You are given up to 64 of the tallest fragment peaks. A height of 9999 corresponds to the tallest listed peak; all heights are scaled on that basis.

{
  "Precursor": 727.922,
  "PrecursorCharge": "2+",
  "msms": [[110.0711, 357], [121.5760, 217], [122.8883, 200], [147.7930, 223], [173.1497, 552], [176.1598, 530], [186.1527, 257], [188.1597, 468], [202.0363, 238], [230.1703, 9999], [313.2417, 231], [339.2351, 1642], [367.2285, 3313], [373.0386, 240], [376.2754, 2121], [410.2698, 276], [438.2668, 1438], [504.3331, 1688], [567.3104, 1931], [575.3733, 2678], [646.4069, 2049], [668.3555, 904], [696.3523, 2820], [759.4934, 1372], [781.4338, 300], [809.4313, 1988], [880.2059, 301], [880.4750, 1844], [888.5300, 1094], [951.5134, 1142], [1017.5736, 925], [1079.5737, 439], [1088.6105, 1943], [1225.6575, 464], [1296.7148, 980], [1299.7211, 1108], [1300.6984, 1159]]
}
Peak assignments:
376.2754: y1+ +K[TMT6plex]
504.3331: y2+ +Q
575.3733: y3+ +A
646.4069: y4+ +A
759.4934: y5+ +L
888.5300: y6+ +E
1017.5736: y7+ +E
1088.6105: y8+ +A
367.2285: b1+ +[TMT6plex]-H
438.2668: b2+ +A
567.3104: b3+ +E
696.3523: b4+ +E
809.4313: b5+ +L
880.4750: b6+ +A
951.5134: b7+ +A
1079.5737: b8+ +Q
339.2351: a1+
410.2698: a2+
668.3555: a4+
110.0711: H immonium
230.1703: cleaved tag
Sequence: [TMT6plex]-HAEELAAQK[TMT6plex] (confidence 99%)
PTMs: a TMT 6/10/11-plex tag on the N-terminus and a TMT 6/10/11-plex tag on K9 | Monoisotopic mass: 1453.8295 Da | Share of listed intensity explained: 85% | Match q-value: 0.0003 | From protein: Cyclin-T1 (CCNT1, O60563) | Protein's organism: Homo sapiens | Neutral mass: 1453.829 Da

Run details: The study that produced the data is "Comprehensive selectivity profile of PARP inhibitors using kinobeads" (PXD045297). In terms of species, the sample is from Homo sapiens. Sample details: material: lysate mix of HEK293, K-562, HepG2 cells and placenta; method: kinobeads pull-down, TMT labelled. Digested with trypsin.